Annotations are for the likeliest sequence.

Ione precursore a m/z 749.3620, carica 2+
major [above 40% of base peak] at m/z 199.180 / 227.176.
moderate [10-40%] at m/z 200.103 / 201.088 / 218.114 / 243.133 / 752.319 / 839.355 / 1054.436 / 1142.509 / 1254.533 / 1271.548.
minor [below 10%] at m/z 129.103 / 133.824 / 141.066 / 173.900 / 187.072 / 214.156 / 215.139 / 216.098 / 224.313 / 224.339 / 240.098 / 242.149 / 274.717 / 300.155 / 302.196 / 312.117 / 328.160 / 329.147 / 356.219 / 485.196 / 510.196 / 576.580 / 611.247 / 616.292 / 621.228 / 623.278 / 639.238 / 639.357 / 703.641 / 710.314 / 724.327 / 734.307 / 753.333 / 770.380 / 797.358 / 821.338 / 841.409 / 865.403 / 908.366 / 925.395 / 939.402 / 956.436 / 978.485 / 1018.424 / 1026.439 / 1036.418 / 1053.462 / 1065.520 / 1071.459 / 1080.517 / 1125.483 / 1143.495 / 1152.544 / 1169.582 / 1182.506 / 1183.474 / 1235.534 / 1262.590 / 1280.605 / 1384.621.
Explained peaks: 218.114: y2 +QA; 770.380: y7; 841.409: y8 +A; 956.436: y9 +D; 1142.509: y11 +GE; 1271.548: y12 +E; 1384.621: y13 +L; 227.176: b2 +LL; 356.219: b3 +E; 865.403: b8; 978.485: b9 +L; 1065.520: b10 +S; 1152.544: b11 +S; 1280.605: b12 +Q; 200.103: y2-H2O; 201.088: y2-NH3; 328.160: y3-H2O; 329.147: y3-NH3; 616.292: y6-NH3; 939.402: y9-NH3; 1125.483: y11-NH3; 1254.533: y12-NH3; 1262.590: b12-H2O; 199.180: a2; 187.072: internal-EG; 215.139: internal-LE-CO; 216.098: internal-SQ; 243.133: internal-LE; 300.155: internal-LEG
Leading candidate: LLEGEDAHLSSQQA
Confidence in the match: 99%
Other candidates: n/a
Share of listed intensity explained: 68%; Bonds covered: 11 of 13; Protein match: Keratin, type I cytoskeletal 16 (KRT16, P08779); Position in protein: 420-433; Observed mass: 1496.709 Da

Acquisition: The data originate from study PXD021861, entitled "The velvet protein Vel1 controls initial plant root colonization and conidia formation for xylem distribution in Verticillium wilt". The sample was sourced from Verticillium dahliae JR2. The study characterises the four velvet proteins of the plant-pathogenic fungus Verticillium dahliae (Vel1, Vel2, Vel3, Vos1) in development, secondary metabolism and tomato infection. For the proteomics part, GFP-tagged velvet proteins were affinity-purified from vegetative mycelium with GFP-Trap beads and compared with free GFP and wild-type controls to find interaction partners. Mycelium grown 72 h in potato dextrose medium; lysate GFP-Trap pull-down, glycine elution, chloroform-methanol precipitation, RapiGest, trypsin digestion, StageTip cleanup; nanoLC on PepMap C18 50 cm column, Q Exactive HF, HCD, label-free quantification. Proteolysis: trypsin. The measurements were made on Q Exactive HF. Peaks come from MaxQuant's processed lists, in which most multiply charged fragments are given as 1+.